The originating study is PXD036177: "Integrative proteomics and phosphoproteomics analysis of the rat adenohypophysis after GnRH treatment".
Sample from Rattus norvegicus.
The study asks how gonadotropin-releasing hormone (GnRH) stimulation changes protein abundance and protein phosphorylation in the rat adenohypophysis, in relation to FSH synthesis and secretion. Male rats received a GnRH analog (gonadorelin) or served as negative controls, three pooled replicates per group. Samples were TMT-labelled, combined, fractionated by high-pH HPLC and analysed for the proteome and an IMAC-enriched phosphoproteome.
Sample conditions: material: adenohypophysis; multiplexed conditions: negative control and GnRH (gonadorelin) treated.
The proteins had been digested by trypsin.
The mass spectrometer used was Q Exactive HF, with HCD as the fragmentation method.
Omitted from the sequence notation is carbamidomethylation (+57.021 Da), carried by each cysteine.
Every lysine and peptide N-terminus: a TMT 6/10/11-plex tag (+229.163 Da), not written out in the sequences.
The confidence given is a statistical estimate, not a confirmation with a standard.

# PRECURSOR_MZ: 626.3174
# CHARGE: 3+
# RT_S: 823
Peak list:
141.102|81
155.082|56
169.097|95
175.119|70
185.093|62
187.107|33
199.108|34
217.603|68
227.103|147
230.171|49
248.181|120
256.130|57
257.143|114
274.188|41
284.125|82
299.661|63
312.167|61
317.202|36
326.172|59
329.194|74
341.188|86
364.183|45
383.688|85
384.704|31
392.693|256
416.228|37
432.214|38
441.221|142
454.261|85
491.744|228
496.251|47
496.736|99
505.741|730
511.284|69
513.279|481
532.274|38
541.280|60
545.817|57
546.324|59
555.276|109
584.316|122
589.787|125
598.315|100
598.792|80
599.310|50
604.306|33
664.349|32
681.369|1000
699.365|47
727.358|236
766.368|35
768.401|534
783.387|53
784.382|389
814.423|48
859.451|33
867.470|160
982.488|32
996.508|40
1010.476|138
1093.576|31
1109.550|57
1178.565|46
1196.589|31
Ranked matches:
#1 SHGSEGPEVSPAPSPGR [0.99]
Mods: only the fixed ones
Molecular formula: C76[13C]4H126N23[15N]O28
Precursor mass error: +1.4 ppm
Bonds covered: 15 of 16
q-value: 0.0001
Order not fixed by the main ion series: P15-G16
Identified fragments: 141.10 is int. PA-CO; 155.08 is int. GP; 169.10 is int. PA; 175.12 is y1; 185.09 is int. SP; 187.11 is int. VS; 199.11 is int. PE-CO; 227.10 is int. PE; 230.17 is cleaved tag; 256.13 is int. SPA; 257.14 is y5^2+; 284.13 is int. EGP; 299.66 is b4^2+; 312.17 is y3-NH3; 317.20 is b1; 326.17 is int. PEV; 329.19 is y3; 341.19 is y7^2+; 364.18 is b5^2+; 383.69 is b6-H2O^2+; 384.70 is y8^2+; 392.69 is b6^2+; 416.23 is y4; 432.21 is b7-H2O^2+; 441.22 is b7^2+; 454.26 is b2; 496.25 is y5-NH3; 496.74 is b8-H2O^2+; 505.74 is b8^2+; 511.28 is b3; 513.28 is y5; 555.28 is b9^2+; 584.32 is y6; 589.79 is b10-H2O^2+; 598.32 is b4; 598.79 is b10^2+; 664.35 is y7-NH3; 681.37 is y7; 699.37 is a5; 727.36 is b5; 766.37 is b6-H2O; 768.40 is y8; 784.38 is b6; 867.47 is y9; 996.51 is y10; 1010.48 is b8; 1109.55 is b9; 1178.57 is b10-H2O